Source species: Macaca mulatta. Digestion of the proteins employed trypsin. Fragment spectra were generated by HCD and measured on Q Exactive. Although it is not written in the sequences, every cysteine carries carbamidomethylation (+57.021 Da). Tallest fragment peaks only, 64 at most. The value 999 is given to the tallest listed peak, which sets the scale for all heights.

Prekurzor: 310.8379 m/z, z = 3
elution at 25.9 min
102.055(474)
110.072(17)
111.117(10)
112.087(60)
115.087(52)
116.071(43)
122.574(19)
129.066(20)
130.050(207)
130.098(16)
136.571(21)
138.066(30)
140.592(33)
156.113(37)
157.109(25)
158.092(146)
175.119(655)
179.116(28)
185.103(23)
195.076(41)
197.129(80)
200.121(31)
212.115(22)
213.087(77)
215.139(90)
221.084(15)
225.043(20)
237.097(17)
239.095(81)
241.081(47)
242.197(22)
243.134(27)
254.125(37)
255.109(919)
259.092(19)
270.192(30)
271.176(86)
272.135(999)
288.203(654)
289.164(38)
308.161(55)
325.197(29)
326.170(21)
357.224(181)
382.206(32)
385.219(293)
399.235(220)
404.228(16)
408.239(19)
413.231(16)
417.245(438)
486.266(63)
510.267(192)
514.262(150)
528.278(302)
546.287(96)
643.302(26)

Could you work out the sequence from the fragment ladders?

Precursor at m/z 310.8379 and 3+, hence neutral mass 929.492 Da.

y series, C-terminal end first, starting from the mass of water plus a proton (19.018):
y1 175.119: +156.101 = R
y2 288.203: +113.084 = L/I
y3 417.245: +129.042 = E
y4 546.287: +129.042 = E
The gap from the last y ion to the whole peptide (MH+) is 384.21, which corresponds to residues left unassigned

We read the b series from the N-terminus, starting from a proton (1.007):
b2 272.135: +271.128 = a gap that may be D + R (this step gives no order)
b3 385.219: +113.084 = L/I
b4 514.262: +129.043 = E
b5 643.302: +129.040 = E
Gap between the last b ion and the whole peptide (MH+, less water): 269.19 = a gap that may be L/I + R (this step gives no order)

These steps get as far as [gap 271.128]LEELR, leaving the gaps open. Each L may be isoleucine.

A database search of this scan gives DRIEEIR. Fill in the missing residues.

271.128: DR, 271.128 by calculation
Calculated mass 929.493 Da; observed 929.492 Da.

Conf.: secure, 99%
Fragment matches:
ion	m/z
y(1)	175.119
y(2)	288.203
y(3)	417.245
y(4)	546.287
y(6)(2+)	408.239
b(2)	272.135
b(2)(2+)	136.571
b(3)	385.219
b(4)	514.262
b(5)	643.302
y(1)-H2O	157.109
y(1)-NH3	158.092
y(2)-H2O	270.192
y(2)-NH3	271.176
y(3)-H2O	399.235
y(3)-H2O(2+)	200.121
y(4)-H2O	528.278
b(2)-H2O	254.125
b(2)-NH3	255.109
a(3)	357.224
a(4)	486.266
internal IE-CO	215.139
internal EE-H2O	241.081
internal IE	243.134
internal EE	259.092
imm E	102.055
imm R-NH3	112.087